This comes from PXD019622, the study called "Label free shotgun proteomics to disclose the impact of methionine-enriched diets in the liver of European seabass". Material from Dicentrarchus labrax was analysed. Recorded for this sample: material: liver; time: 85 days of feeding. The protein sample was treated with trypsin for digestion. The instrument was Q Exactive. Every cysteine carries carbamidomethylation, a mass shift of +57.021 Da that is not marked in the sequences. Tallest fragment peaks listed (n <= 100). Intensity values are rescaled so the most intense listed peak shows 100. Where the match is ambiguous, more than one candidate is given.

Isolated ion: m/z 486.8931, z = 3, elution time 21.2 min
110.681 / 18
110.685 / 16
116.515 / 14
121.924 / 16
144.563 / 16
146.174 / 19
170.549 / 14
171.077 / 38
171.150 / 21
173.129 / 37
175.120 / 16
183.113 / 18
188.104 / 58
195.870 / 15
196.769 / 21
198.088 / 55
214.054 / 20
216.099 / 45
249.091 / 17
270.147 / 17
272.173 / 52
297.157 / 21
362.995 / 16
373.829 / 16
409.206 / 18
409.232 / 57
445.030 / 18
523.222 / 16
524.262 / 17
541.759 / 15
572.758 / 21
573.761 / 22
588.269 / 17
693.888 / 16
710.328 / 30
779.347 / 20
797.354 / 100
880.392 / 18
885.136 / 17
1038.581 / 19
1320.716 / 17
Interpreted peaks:
mz,ion
175.120,y1+ +R
272.173,y2+ +P
409.232,y3+ +H
524.262,y4+ +D
710.328,y6+ +GE
797.354,y7+ +S
523.222,y9++ +TM(ox)
572.758,y10++ +V
216.099,b2+ +NT
779.347,y7-H2O+
880.392,y8-CH4SO+
198.088,b2-H2O+
297.157,b3-H2O+
188.104,a2+
249.091,internal TM(ox)
Proposed sequence: NTVVTM(ox)SGEDHPR [confident]
Molecular formula: C58H95N19O23S; Monoisotopic mass: 1457.6569 Da; Precursor error: +0.4 ppm; Intensity explained: 53%; Source protein: Low density lipoprotein receptor-related protein 1Ab (LOC127376798, A0A8C4EJQ8); Location: 2321-2333